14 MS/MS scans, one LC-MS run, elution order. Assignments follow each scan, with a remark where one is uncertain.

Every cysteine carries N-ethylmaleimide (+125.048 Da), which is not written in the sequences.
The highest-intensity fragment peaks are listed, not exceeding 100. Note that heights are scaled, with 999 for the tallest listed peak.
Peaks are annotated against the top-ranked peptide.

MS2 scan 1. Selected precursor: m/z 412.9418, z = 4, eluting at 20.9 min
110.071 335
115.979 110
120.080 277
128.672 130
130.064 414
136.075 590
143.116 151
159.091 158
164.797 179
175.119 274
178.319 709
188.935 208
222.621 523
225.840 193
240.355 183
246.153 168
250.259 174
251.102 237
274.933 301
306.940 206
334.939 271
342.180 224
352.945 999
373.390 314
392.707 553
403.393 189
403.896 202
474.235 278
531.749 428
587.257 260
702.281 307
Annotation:
| m/z | ion |
|---|---|
| 342.180 | y5^2+ |
| 392.707 | y6^2+ +T |
| 474.235 | y7^2+ +Y |
| 531.749 | y8^2+ +D |
| 587.257 | b4 |
| 702.281 | b5 +D |
| 110.071 | immonium H |
| 136.075 | immonium Y |
| 159.091 | immonium W |
Shortlist:
1) REWDDYTDQHRK (confidence 90%)

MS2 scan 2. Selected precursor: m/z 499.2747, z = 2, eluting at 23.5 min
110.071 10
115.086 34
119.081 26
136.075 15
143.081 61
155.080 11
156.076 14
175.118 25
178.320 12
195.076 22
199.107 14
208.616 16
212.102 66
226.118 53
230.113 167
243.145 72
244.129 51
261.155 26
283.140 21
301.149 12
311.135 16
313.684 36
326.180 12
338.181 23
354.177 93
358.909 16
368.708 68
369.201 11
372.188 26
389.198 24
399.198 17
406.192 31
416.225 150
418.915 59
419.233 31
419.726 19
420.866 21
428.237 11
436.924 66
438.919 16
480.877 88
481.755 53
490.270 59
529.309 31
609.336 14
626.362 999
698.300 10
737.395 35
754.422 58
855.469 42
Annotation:
| m/z | ion |
|---|---|
| 175.118 | y1 +R |
| 416.225 | y4 +PGS |
| 529.309 | y5 +L |
| 626.362 | y6 +P |
| 313.684 | y6^2+ |
| 754.422 | y7 +Q |
| 855.469 | y8 +T |
| 428.237 | y8^2+ |
| 143.081 | b2 +AA |
| 244.129 | b3 +T |
| 372.188 | b4 +Q |
| 399.198 | y4-17 |
| 609.336 | y6-17 |
| 737.395 | y7-17 |
| 368.708 | y7-18^2+ |
| 369.201 | y7-17^2+ |
| 419.233 | y8-18^2+ |
| 419.726 | y8-17^2+ |
| 226.118 | b3-18 |
| 354.177 | b4-18 |
| 115.086 | a2 |
| 490.270 | precursor-18^2+ |
| 155.080 | int(PG) |
| 212.102 | int(TQ-18) |
| 230.113 | int(TQ) |
| 283.140 | int(ATQ-18) |
| 301.149 | int(ATQ) |
Shortlist:
1) AATQPLPGSR (confidence 99%)

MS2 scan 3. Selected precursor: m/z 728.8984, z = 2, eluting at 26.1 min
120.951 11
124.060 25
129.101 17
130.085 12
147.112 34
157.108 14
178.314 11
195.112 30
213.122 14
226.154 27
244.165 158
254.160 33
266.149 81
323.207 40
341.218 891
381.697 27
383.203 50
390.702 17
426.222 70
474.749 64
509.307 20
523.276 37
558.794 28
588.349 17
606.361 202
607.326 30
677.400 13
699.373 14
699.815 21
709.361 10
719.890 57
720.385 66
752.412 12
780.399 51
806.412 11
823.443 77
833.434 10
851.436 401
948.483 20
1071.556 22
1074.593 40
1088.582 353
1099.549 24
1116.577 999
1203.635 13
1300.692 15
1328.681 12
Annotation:
| m/z | ion |
|---|---|
| 147.112 | y1 +K |
| 244.165 | y2 +P |
| 341.218 | y3 +P |
| 509.307 | y5 +PA |
| 606.361 | y6 +P |
| 677.400 | y7 +A |
| 1074.593 | y12 |
| 1203.635 | y13 +E |
| 1300.692 | y14 +P |
| 254.160 | b2 +RP |
| 383.203 | b3 +E |
| 709.361 | b7 |
| 780.399 | b8 +A |
| 390.702 | b8^2+ |
| 851.436 | b9 +A |
| 426.222 | b9^2+ |
| 948.483 | b10 +P |
| 474.749 | b10^2+ |
| 523.276 | b11^2+ +P |
| 1116.577 | b12 +A |
| 558.794 | b12^2+ |
| 129.101 | y1-18 |
| 130.085 | y1-17 |
| 226.154 | y2-18 |
| 323.207 | y3-18 |
| 381.697 | b8-18^2+ |
| 1099.549 | b12-17 |
| 823.443 | a9 |
| 1088.582 | a12 |
| 719.890 | precursor-18^2+ |
| 720.385 | precursor-17^2+ |
| 195.112 | int(PP) |
| 266.149 | int(APP) |
Shortlist:
1) RPEPAASAAPPAPPK (confidence 99%)

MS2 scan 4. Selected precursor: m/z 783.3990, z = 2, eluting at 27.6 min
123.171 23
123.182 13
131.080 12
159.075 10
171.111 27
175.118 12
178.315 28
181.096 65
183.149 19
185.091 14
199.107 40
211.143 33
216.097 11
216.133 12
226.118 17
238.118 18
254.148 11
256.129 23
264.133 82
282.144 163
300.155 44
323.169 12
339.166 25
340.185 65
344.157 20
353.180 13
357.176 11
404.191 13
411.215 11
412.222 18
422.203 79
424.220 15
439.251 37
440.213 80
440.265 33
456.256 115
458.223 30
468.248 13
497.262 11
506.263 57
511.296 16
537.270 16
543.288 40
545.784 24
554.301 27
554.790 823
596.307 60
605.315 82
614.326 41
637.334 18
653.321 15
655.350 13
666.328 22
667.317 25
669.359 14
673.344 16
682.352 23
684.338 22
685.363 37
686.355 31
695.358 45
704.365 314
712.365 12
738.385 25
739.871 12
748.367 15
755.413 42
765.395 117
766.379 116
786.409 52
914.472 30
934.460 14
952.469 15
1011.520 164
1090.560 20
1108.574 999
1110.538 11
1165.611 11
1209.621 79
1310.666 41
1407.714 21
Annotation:
| m/z | ion |
|---|---|
| 175.118 | y1 +R |
| 456.256 | y4 +PPS |
| 543.288 | y5 +S |
| 614.326 | y6 +A |
| 685.363 | y7 +A |
| 786.409 | y8 +T |
| 914.472 | y9 +Q |
| 1011.520 | y10 +P |
| 506.263 | y10^2+ |
| 1108.574 | y11 +P |
| 554.790 | y11^2+ |
| 1209.621 | y12 +T |
| 605.315 | y12^2+ |
| 1310.666 | y13 +T |
| 1407.714 | y14 +P |
| 704.365 | y14^2+ |
| 159.075 | b2 +SA |
| 256.129 | b3 +P |
| 357.176 | b4 +T |
| 458.223 | b5 +T |
| 952.469 | b10 |
| 1110.538 | b12 +AS |
| 497.262 | y10-18^2+ |
| 1090.560 | y11-18 |
| 545.784 | y11-18^2+ |
| 695.358 | y14-18^2+ |
| 238.118 | b3-18 |
| 339.166 | b4-18 |
| 440.213 | b5-18 |
| 537.270 | b6-18 |
| 934.460 | b10-18 |
| 131.080 | a2 |
| 171.111 | int(PT-28) |
| 181.096 | int(PT-18) |
| 185.091 | int(SP) |
| 199.107 | int(PT) |
| 226.118 | int(PQ) |
| 264.133 | int(SPP-18) |
| 282.144 | int(SPP) |
| 300.155 | int(PTT) |
| 323.169 | int(PPQ) |
| 353.180 | int(ASPP) |
| 424.220 | int(TPPQ) |
Shortlist:
1) SAPTTPPQTAASPPSR (confidence 99%)

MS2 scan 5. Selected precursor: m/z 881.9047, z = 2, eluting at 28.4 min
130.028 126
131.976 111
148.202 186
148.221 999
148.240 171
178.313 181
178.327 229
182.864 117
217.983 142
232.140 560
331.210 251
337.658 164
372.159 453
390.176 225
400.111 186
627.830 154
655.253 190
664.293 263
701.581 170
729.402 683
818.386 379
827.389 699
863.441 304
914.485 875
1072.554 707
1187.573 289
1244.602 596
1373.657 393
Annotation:
| m/z | ion |
|---|---|
| 232.140 | y2 +GR |
| 331.210 | y3 +V |
| 729.402 | y8 |
| 914.485 | y10 +GQ |
| 1072.554 | y12 +GT |
| 1187.573 | y13 +D |
| 1244.602 | y14 +G |
| 1373.657 | y15 +E |
| 390.176 | b3 +ELM[+15.9949] |
| 372.159 | b3-18 |
Shortlist:
1) ELM[+15.9949]EGDGTGQGGGQVVGR (confidence 90%)

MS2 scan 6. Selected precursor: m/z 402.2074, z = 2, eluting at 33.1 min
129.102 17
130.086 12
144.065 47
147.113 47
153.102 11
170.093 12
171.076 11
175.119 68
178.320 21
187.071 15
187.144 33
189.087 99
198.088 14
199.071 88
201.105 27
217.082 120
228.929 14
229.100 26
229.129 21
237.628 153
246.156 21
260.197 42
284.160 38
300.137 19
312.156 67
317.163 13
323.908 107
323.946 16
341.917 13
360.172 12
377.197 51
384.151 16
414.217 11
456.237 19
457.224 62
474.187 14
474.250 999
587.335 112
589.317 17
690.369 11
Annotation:
| m/z | ion |
|---|---|
| 175.119 | y1 +R |
| 246.156 | y2 +A |
| 377.197 | y3 +M |
| 474.250 | y4 +P |
| 237.628 | y4^2+ |
| 587.335 | y5 +I |
| 217.082 | b2 +DT |
| 229.129 | y2-17 |
| 360.172 | y3-17 |
| 456.237 | y4-18 |
| 457.224 | y4-17 |
| 199.071 | b2-18 |
| 312.156 | b3-18 |
| 189.087 | a2 |
| 201.105 | int(PM-28) |
| 229.100 | int(PM) |
| 300.137 | int(PMA) |
Shortlist:
1) DTIPMAR (confidence 99%)

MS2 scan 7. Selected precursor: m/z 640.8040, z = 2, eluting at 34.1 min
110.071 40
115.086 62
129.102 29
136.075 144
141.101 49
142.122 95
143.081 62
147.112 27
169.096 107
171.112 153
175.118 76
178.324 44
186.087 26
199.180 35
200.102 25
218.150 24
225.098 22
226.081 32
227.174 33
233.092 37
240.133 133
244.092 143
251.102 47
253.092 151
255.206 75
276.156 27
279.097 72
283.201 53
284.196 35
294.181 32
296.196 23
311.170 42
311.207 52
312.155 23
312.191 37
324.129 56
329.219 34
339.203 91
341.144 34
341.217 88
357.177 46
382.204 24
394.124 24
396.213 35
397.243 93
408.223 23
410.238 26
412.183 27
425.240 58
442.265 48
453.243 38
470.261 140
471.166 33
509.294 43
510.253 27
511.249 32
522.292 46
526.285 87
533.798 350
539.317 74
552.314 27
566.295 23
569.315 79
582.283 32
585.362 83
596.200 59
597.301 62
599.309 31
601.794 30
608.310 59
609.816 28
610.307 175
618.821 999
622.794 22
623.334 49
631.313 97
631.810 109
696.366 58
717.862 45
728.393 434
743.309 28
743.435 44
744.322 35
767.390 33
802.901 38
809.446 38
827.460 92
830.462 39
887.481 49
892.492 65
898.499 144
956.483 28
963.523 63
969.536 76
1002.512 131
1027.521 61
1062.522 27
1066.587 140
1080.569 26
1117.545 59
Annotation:
| m/z | ion |
|---|---|
| 147.112 | y1 +K |
| 276.156 | y2 +E |
| 585.362 | y5 +PLV |
| 743.435 | y7 +GT |
| 830.462 | y8 +S |
| 887.481 | y9 +G |
| 1002.512 | y10 +D |
| 1117.545 | y11 +D |
| 279.097 | b2 +YD |
| 394.124 | b3 +D |
| 129.102 | y1-18 |
| 251.102 | a2 |
| 631.810 | precursor-18^2+ |
| 136.075 | immonium Y |
Shortlist:
1) YDDGSGTPLVEK (confidence 90%)

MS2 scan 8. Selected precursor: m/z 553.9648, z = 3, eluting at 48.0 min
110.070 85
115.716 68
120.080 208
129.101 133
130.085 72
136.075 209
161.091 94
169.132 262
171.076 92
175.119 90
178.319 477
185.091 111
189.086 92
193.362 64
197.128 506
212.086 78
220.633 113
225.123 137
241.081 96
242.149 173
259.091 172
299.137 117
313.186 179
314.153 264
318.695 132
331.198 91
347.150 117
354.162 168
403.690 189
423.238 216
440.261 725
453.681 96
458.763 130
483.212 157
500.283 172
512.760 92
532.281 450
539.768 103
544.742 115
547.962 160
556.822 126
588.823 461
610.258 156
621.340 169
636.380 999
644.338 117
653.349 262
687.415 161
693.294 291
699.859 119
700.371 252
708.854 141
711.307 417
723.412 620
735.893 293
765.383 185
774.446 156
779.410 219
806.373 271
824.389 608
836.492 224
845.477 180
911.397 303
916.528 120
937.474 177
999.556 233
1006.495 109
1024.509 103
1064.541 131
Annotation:
| m/z | ion |
|---|---|
| 175.119 | y1 +R |
| 440.261 | y4 +PPA |
| 220.633 | y4^2+ |
| 636.380 | y6 +PV |
| 318.695 | y6^2+ |
| 723.412 | y7 +S |
| 836.492 | y8 +L |
| 610.258 | b7 |
| 711.307 | b8 +T |
| 824.389 | b9 +L |
| 937.474 | b10 +L |
| 1024.509 | b11 +S |
| 512.760 | b11^2+ |
| 423.238 | y4-17 |
| 693.294 | b8-18 |
| 347.150 | b8-18^2+ |
| 806.373 | b9-18 |
| 403.690 | b9-18^2+ |
| 1006.495 | b11-18 |
| 547.962 | precursor-18^3+ |
| 169.132 | int(PV-28) |
| 185.091 | int(SP) |
| 197.128 | int(PV) |
| 110.070 | immonium H |
Shortlist:
1) AHSGGAETLLSPVPPAR (confidence 90%)

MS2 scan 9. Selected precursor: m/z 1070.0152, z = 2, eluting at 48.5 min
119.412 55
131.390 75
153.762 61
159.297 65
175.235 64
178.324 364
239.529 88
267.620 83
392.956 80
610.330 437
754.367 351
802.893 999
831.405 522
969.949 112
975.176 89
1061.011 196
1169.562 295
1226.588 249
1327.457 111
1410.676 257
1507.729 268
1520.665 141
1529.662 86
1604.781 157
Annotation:
| m/z | ion |
|---|---|
| 610.330 | y6 |
| 1169.562 | y13 |
| 1226.588 | y14 +G |
| 1410.676 | y16 +PS |
| 1507.729 | y17 +P |
| 754.367 | y17^2+ |
| 1604.781 | y18 +P |
| 802.893 | y18^2+ |
| 831.405 | y19^2+ +G |
| 969.949 | y22^2+ +GGY |
| 1061.011 | precursor-18^2+ |
Shortlist:
1) SLGGYGPPPSGPGGYGGAPPSGPR (confidence 90%)

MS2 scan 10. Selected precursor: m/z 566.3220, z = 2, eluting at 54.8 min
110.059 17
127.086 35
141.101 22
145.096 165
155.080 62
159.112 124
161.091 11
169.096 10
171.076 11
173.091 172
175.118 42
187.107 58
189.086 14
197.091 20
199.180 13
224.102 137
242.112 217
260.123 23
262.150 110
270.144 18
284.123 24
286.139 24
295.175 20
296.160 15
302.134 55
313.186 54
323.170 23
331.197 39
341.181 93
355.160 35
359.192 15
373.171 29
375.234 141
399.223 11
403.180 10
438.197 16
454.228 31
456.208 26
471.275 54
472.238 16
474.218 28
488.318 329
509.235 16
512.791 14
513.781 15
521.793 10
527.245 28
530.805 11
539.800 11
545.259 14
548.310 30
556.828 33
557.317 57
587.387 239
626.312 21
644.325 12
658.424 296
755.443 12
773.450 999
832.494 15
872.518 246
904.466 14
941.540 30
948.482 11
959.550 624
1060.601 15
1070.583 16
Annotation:
| m/z | ion |
|---|---|
| 175.118 | y1 +R |
| 262.150 | y2 +S |
| 375.234 | y3 +L |
| 488.318 | y4 +L |
| 587.387 | y5 +V |
| 658.424 | y6 +A |
| 773.450 | y7 +D |
| 872.518 | y8 +V |
| 959.550 | y9 +S |
| 1060.601 | y10 +T |
| 530.805 | y10^2+ |
| 173.091 | b2 +AT |
| 260.123 | b3 +S |
| 359.192 | b4 +V |
| 474.218 | b5 +D |
| 545.259 | b6 +A |
| 644.325 | b7 +V |
| 755.443 | y7-18 |
| 941.540 | y9-18 |
| 471.275 | y9-18^2+ |
| 521.793 | y10-18^2+ |
| 155.080 | b2-18 |
| 242.112 | b3-18 |
| 341.181 | b4-18 |
| 456.208 | b5-18 |
| 527.245 | b6-18 |
| 626.312 | b7-18 |
| 145.096 | a2 |
| 331.197 | a4 |
| 557.317 | precursor-18^2+ |
| 159.112 | int(SV-28) |
| 161.091 | int(TS-28) |
| 169.096 | int(SV-18) |
| 171.076 | int(TS-18) |
| 187.107 | int(SV) |
| 189.086 | int(TS) |
| 284.123 | int(SVD-18) |
| 286.139 | int(VDA) |
| 302.134 | int(SVD) |
| 373.171 | int(SVDA) |
| 399.223 | int(DAVL) |
| 403.180 | int(TSVD) |
Shortlist:
1) ATSVDAVLLSR (confidence 99%)

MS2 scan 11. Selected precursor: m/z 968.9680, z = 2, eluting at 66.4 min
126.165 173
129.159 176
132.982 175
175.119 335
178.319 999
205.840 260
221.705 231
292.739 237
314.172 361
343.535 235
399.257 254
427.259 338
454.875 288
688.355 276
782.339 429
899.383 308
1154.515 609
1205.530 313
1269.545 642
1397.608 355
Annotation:
| m/z | ion |
|---|---|
| 175.119 | y1 +R |
| 899.383 | y7 |
| 1154.515 | y10 +GPT |
| 1269.545 | y11 +D |
| 1397.608 | y12 +Q |
| 314.172 | b3 +VVD |
| 427.259 | b4 +I |
Shortlist:
1) VVDILQDGPTGDIM[+15.9949]YER (confidence 90%)

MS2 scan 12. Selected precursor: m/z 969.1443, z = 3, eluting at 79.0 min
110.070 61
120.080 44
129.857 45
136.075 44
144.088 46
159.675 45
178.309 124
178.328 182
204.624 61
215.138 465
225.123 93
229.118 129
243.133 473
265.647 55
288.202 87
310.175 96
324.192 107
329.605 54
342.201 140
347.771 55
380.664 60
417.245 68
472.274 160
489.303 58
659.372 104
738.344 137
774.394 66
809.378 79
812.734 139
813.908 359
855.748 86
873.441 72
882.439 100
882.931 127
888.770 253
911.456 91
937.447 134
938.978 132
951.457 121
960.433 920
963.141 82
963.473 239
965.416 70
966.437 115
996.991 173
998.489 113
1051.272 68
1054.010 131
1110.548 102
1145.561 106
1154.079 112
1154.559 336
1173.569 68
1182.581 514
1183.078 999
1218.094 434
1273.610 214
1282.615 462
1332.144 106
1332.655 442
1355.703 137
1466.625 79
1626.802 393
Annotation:
| m/z | ion |
|---|---|
| 288.202 | y2 +LR |
| 417.245 | y3 +E |
| 659.372 | y5 +LE |
| 774.394 | y6 +D |
| 911.456 | y7 +H |
| 998.489 | y8 +S |
| 1145.561 | y9 +F |
| 1355.703 | y11 +PL |
| 1626.802 | y14 +PSS |
| 813.908 | y14^2+ |
| 882.439 | y15^2+ +H |
| 938.978 | y16^2+ +L |
| 1054.010 | y18^2+ +DD |
| 1110.548 | y19^2+ +L |
| 1154.079 | y20^2+ +S |
| 1182.581 | y21^2+ +G |
| 1218.094 | y22^2+ +A |
| 1282.615 | y23^2+ +E |
| 1332.144 | y24^2+ +V |
| 243.133 | b2 +EL |
| 342.201 | b3 +V |
| 873.441 | y15-18^2+ |
| 1173.569 | y21-18^2+ |
| 1273.610 | y23-18^2+ |
| 225.123 | b2-18 |
| 324.192 | b3-18 |
| 215.138 | a2 |
| 963.141 | precursor-18^3+ |
| 963.473 | precursor-17^3+ |
| 229.118 | int(VE) |
| 110.070 | immonium H |
| 120.080 | immonium F |
| 1183.078 | y21^2+ iso1 |
Shortlist:
1) ELVEAGSLDDLHPSSPLFSHDLEELR (confidence 99%)

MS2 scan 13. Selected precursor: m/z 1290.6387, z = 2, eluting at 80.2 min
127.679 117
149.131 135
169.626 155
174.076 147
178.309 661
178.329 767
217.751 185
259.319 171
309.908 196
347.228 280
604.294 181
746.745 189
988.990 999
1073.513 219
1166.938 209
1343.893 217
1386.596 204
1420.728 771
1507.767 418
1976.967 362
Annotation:
| m/z | ion |
|---|---|
| 347.228 | y3 +ISK |
| 1420.728 | y13 |
| 1507.767 | y14 +S |
| 1976.967 | y19 |
| 988.990 | y19^2+ |
| 604.294 | b5 |
| 1073.513 | b10 |
Shortlist:
1) LFDVEPTGDVSPGQAEYVETVISK (confidence 60%)

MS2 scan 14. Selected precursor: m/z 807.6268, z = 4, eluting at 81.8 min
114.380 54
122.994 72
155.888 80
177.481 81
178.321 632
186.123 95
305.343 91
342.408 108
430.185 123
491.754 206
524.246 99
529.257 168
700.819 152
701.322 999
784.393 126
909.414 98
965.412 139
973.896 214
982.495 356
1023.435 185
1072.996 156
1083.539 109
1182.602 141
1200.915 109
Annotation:
| m/z | ion |
|---|---|
| 524.246 | y4 |
| 784.393 | y6 +FL |
| 982.495 | y8 +PT |
| 491.754 | y8^2+ |
| 1083.539 | y9 +T |
| 1182.602 | y10 +V |
| 973.896 | b18^2+ |
| 1023.435 | b19^2+ +V |
| 1072.996 | b20^2+ +V |
| 965.412 | b18-17^2+ |
Shortlist:
1) NNFCDASPHDPGSHTVAAVVTPTFLDFSR (confidence 60%)

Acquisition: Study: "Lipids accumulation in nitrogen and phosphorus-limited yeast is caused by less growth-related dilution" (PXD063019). Species listed for the study: Yarrowia lipolytica and Rhodotorula toruloides. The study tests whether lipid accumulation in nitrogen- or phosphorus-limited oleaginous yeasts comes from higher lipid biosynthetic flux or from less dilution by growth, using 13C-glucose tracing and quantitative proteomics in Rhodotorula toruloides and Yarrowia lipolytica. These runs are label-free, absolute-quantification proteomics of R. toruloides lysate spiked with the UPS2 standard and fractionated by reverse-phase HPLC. Sample details: strain: IFO0880; material: cells; method: label-free data-dependent acquisition, Orbitrap Fusion Lumos. Digest: trypsin. Fragmentation was done with HCD.